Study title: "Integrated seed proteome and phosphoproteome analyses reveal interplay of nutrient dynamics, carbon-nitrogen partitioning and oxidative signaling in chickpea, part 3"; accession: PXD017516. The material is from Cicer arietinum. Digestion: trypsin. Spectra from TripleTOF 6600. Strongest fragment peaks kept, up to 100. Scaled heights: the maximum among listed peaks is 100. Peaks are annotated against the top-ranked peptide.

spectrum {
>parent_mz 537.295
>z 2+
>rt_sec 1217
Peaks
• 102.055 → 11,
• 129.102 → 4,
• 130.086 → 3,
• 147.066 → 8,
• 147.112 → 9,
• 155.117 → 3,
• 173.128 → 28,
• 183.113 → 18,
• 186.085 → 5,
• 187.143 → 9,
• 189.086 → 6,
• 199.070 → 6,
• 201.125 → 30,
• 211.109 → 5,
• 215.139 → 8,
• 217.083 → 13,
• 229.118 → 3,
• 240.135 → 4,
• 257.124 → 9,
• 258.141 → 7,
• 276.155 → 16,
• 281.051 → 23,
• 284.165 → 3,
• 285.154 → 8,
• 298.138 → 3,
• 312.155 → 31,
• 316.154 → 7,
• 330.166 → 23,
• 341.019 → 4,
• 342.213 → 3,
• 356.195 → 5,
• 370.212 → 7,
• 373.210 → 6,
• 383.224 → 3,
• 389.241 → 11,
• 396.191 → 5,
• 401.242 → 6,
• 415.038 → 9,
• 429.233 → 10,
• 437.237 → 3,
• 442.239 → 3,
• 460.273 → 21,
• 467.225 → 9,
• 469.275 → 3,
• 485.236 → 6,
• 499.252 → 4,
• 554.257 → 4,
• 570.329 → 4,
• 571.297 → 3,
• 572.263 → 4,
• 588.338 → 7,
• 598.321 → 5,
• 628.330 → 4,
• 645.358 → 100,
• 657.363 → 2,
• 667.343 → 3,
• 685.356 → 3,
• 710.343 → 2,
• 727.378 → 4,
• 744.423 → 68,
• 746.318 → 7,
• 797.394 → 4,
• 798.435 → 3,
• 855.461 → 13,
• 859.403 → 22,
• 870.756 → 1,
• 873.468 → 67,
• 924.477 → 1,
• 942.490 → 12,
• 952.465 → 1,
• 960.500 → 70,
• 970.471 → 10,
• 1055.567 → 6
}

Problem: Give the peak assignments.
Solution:
- 147.112: y1
- 276.155: y2
- 389.241: y3
- 460.273: y4
- 588.338: y5
- 645.358: y6
- 744.423: y7
- 873.468: y8
- 437.237: y8 2+
- 960.500: y9
- 201.125: b2
- 330.166: b3
- 429.233: b4
- 685.356: b7
- 798.435: b8
- 129.102: y1-H2O
- 130.086: y1-NH3
- 258.141: y2-H2O
- 570.329: y5-H2O
- 628.330: y6-NH3
- 855.461: y8-H2O
- 942.490: y9-H2O
- 183.113: b2-H2O
- 312.155: b3-H2O
- 667.343: b7-H2O
- 173.128: a2
- 401.242: a4
- 186.085: int GQ
- 189.086: int SE-CO
- 199.070: int SE-H2O
- 211.109: int EV-H2O
- 217.083: int SE
- 229.118: int EV
- 257.124: int GQA
- 285.154: int VGQ
- 356.195: int VGQA
- 102.055: imm E

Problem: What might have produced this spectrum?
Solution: LSEVGQAIEK (0.99)

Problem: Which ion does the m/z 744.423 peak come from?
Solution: m/z 744.423 is identified as y7, representing the last 7 residues (VGQAIEK), charge 1+.

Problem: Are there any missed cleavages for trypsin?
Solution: Zero.

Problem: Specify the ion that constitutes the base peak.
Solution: Ion: y6. m/z: 645.358. Corresponds to the last 6 residues (GQAIEK), charge 1+.